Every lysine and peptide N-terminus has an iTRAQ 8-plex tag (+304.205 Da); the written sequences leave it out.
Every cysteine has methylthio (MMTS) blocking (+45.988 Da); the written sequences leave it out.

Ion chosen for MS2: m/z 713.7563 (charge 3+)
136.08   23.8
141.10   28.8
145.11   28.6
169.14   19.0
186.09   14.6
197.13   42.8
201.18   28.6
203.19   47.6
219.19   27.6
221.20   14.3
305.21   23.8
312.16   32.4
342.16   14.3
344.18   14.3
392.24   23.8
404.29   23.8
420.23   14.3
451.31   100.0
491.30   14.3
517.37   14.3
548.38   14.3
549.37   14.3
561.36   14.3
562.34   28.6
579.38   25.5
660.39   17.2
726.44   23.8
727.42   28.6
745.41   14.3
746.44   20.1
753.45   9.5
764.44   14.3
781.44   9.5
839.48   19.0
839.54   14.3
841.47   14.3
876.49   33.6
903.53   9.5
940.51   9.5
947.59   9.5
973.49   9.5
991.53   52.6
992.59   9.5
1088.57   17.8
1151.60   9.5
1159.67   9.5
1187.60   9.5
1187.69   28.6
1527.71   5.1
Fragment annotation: 392.24 b1+, 451.31 y1+, 491.30 b2+, 562.34 y2-NH3+, 579.38 y2+, 726.44 y3+, 745.41 b5-H2O+, 839.54 y4+, 876.49 b6+, 991.53 b7+, 1088.57 b8+
Candidates, best first: {"SVGNTIDPVILFQK": "confident"}
PTMs: only the fixed ones
Elemental formula: C84[13C]14H163N23[15N]2O27
Precursor mass error: -4.2 ppm
Explained intensity: 33%
Bond coverage: 9 of 13
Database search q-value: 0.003
Protein's organism: Homo sapiens

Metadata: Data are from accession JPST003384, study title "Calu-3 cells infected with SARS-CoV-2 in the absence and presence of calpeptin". Sample from Homo sapiens. Experimental condition: strain: Calu-3; material: cells. The digestion used trypsin. Measurements were performed with TripleTOF 5600 as the instrument.